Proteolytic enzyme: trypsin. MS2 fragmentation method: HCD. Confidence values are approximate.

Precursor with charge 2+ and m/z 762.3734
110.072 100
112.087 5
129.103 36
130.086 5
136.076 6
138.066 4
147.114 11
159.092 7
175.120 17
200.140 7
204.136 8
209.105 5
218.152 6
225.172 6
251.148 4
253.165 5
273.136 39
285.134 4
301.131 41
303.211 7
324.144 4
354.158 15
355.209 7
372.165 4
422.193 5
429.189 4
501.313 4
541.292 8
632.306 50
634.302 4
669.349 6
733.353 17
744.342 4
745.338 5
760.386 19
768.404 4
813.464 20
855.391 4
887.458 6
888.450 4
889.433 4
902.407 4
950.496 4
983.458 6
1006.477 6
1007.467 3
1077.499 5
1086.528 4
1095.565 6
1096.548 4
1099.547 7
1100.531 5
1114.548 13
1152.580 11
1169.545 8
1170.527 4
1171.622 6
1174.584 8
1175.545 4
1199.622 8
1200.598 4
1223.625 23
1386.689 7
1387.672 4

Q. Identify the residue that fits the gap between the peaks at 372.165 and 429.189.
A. A gap of 57.024 fits glycine (G), residue mass 57.021.

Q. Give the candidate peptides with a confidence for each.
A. HYAGPTEVQWHAK
ID confidence: 0.99

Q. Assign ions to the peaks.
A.
147.114,y1
218.152,y2
355.209,y3
541.292,y4
669.349,y5
768.404,y6
1095.565,y9
1152.580,y10
1223.625,y11
1386.689,y12
301.131,b2
372.165,b3
429.189,b4
855.391,b8
983.458,b9
1169.545,b10
129.103,y1-18
130.086,y1-17
200.140,y2-18
354.158,b3-18
273.136,a2
209.105,int. HA
110.072,immonium H
136.076,immonium Y
159.092,immonium W

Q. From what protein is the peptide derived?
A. sulfate adenylyltransferase (LOC123113276, A0A3B6LTB2), residues 331 to 343; it is shared, with other genes numbering 5.